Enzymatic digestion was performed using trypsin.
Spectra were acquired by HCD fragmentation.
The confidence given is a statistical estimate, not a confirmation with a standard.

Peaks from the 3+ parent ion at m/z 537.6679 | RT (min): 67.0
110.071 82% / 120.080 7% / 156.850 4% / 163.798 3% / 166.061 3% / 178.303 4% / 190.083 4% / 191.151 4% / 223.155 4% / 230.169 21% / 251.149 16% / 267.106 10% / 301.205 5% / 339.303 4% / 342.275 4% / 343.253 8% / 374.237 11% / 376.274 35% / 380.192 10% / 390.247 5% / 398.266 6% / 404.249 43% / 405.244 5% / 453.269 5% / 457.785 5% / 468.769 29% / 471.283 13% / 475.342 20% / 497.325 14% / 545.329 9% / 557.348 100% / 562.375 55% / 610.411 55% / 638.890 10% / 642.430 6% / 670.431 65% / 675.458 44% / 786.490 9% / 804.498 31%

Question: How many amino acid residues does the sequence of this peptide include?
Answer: A total of 10 residues.

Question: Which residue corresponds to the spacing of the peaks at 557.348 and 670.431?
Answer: Between the peaks lies a gap of 113.083, matching leucine or isoleucine (L/I), for which the residue mass is 113.084.

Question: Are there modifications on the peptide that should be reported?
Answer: Yes. On the peptide: a TMT 6/10/11-plex tag on the N-terminus and a TMT 6/10/11-plex tag on K10.

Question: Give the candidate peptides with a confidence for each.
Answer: (+229.16)-IVDIHELSVK(+229.16) - 0.99

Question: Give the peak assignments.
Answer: 376.274 = y1, 475.342 = y2, 562.375 = y3, 675.458 = y4, 804.498 = y5, 471.283 = y6 2+, 343.253 = b1, 557.348 = b3, 670.431 = b4, 404.249 = b5 2+, 468.769 = b6 2+, 786.490 = y5-H2O, 223.155 = internal IH-CO, 251.149 = internal IH, 267.106 = internal HE, 380.192 = internal IHE, 110.071 = immonium H, 230.169 = whole tag

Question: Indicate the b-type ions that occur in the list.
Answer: b1, b3, b4, b5 and b6.

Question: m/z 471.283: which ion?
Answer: What appears at m/z 471.283 is y6 2+, namely the last 6 residues (HELSVK), charge 2+.